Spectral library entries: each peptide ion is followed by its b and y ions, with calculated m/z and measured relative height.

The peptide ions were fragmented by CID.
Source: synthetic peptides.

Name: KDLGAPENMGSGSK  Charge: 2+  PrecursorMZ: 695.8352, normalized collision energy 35
244.129,"80" <b2>
291.166,"10" <y3>
340.655,"20" <y7^2>
357.213,"80" <b3>
378.198,"20" <y4>
414.235,"20" <b4>
435.220,"50" <y5>
453.703,"30" <y9^2>
485.272,"260" <b5>
566.260,"60" <y6>
574.274,"10" <y12^2>
622.782,"10" <b13^2>
631.788,"20" <y13^2>
680.303,"80" <y7>
711.367,"30" <b7>
809.346,"20" <y8>
825.410,"20" <b8>
906.399,"999" <y9>
956.451,"30" <b9>
977.436,"100" <y10>
1013.472,"10" <b10>
1034.457,"220" <y11>
1100.504,"20" <b11>
1147.541,"160" <y12>
1157.526,"20" <b12>
1244.558,"30" <b13>
1262.568,"190" <y13>

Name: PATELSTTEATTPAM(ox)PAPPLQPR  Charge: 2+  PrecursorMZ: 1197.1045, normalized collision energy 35
400.230,"24" <y3>
512.271,"71" <b5>
599.304,"24" <b6>
610.367,"48" <y5>
696.869,"24" <y13^2>
700.351,"24" <b7>
707.420,"951" <y6>
801.399,"48" <b8>
875.510,"999" <y8>
930.441,"119" <b9>
1001.479,"214" <b10>
1022.545,"214" <y9>
1093.582,"24" <y10>
1102.526,"166" <b11>
1203.574,"48" <b12>
1291.683,"642" <y12>
1371.664,"48" <b14>
1392.730,"428" <y13>
1463.767,"357" <y14>
1518.699,"262" <b15>
1592.810,"190" <y15>
1686.789,"476" <b17>
1693.858,"119" <y16>
1794.906,"71" <y17>
1881.938,"71" <y18>
1993.979,"48" <b20>

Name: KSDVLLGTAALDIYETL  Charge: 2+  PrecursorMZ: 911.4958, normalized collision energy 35
331.161,"24" <b3>
362.192,"49" <y3>
407.737,"24" <b8^2>
430.230,"85" <b4>
478.774,"24" <b10^2>
525.255,"219" <y4>
543.314,"231" <b5>
592.830,"49" <b12^2>
638.340,"207" <y5>
649.372,"73" <b13^2>
656.398,"767" <b6>
713.419,"134" <b7>
730.903,"122" <b14^2>
753.367,"207" <y6>
795.425,"329" <b15^2>
814.467,"451" <b8>
845.949,"999" <b16^2>
866.451,"268" <y7>
885.504,"390" <b9>
937.488,"171" <y8>
956.541,"268" <b10>
1008.525,"280" <y9>
1069.625,"634" <b11>
1109.573,"73" <y10>
1166.594,"500" <y11>
1184.652,"244" <b12>
1279.678,"256" <y12>
1297.736,"682" <b13>
1392.762,"122" <y13>
1460.800,"280" <b14>
1589.842,"256" <b15>

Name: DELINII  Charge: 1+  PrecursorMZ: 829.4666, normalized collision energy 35
245.186,"10" <y2>
358.161,"60" <b3>
359.229,"20" <y3>
471.245,"80" <b4>
472.313,"30" <y4>
585.397,"170" <y5>
698.372,"999" <b6>

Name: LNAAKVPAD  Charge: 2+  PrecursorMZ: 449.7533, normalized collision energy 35
134.045,"40" <y1>
228.134,"579" <b2>
299.171,"260" <b3>
300.671,"40" <y6^2>
302.135,"380" <y3>
336.190,"50" <y7^2>
347.716,"20" <b7^2>
370.208,"100" <b4>
383.235,"150" <b8^2>
393.211,"110" <y8^2>
401.203,"100" <y4>
498.303,"40" <b5>
529.298,"330" <y5>
597.372,"260" <b6>
600.335,"450" <y6>
671.372,"999" <y7>
765.462,"90" <b8>
785.415,"70" <y8>

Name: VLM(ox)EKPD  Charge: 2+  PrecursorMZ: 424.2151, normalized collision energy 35
213.160,"280" <b2>
231.098,"70" <y2>
244.621,"20" <y4^2>
318.139,"150" <y5^2>
357.696,"20" <b6^2>
359.193,"30" <y3>
360.195,"50" <b3>
374.681,"290" <y6^2>
488.235,"190" <y4>
489.238,"60" <b4>
617.333,"40" <b5>
635.271,"999" <y5>
748.355,"60" <y6>

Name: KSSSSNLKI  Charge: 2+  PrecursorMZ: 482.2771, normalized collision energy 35
216.134,"30" <b2>
260.197,"140" <y2>
303.166,"10" <b3>
373.281,"30" <y3>
374.714,"20" <y7^2>
390.198,"60" <b4>
416.730,"200" <b8^2>
418.230,"50" <y8^2>
574.356,"70" <y5>
591.273,"70" <b6>
661.388,"40" <y6>
704.357,"999" <b7>
748.420,"130" <y7>
832.452,"220" <b8>
835.452,"619" <y8>